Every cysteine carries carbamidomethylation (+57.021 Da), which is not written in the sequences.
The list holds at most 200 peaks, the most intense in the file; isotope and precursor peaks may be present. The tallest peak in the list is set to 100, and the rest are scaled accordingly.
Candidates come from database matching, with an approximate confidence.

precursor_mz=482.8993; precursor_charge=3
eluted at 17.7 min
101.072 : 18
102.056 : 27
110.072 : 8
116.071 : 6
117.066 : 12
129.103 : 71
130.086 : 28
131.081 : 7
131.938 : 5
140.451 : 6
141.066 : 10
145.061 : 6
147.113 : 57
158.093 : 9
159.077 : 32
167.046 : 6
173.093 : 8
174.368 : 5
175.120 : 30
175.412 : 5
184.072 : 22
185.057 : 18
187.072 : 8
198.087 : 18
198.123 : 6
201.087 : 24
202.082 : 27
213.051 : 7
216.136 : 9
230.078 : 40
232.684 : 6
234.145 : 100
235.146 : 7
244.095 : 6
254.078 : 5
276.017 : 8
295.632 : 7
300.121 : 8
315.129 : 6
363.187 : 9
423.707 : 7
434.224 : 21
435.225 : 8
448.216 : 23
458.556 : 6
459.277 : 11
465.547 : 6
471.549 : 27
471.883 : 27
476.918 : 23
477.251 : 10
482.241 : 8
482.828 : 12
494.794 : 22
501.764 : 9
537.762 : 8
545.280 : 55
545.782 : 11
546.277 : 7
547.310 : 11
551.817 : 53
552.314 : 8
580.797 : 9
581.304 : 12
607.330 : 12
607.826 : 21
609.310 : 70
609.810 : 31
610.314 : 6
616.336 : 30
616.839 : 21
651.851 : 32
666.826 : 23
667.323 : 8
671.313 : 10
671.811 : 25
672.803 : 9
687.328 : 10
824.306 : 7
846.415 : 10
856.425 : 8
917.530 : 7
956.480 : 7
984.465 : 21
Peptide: NDGASRPSDIAESK
Reliability: 99%
Not ruled out: none in contention
Formula: C57H95N19O25
Precursor mass error: +1.0 ppm
Bonds covered: 11 of 13
Species: Toxoplasma gondii
Precursor neutral mass: 1445.676 Da
Residues whose order the peaks leave open: P7-D9
Peaks accounted for: 234.145 = y_2+; 129.103 = y_1-H2O+; 609.310 = y_12++; 147.113 = y_1+; 545.280 = y_10++; 230.078 = b_2+; 609.810 = y_12++ iso1; 130.086 = y_1-NH3+; 202.082 = a_2+; 102.056 = imm. E; 666.826 = y_13++; 434.224 = y_4+; 581.304 = y_11++ iso1; 547.310 = y_5+; 545.782 = y_10++ iso1; 846.415 = y_8+; 216.136 = y_2-H2O+; 501.764 = y_9++; 363.187 = y_3+; 580.797 = y_11++; 667.323 = y_13++ iso1; 300.121 = PSD internal; 435.225 = y_4+ iso1; 173.093 = y_3-H2O++; 235.146 = y_2+ iso1; 213.051 = b_2-NH3+; 244.095 = DGA internal; 610.314 = y_12++ iso2

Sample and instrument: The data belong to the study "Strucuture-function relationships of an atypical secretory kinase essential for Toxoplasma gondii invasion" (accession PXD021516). organism=Toxoplasma gondii GT1. The proteins had been digested by trypsin. Mass spectrometer: Q Exactive Plus.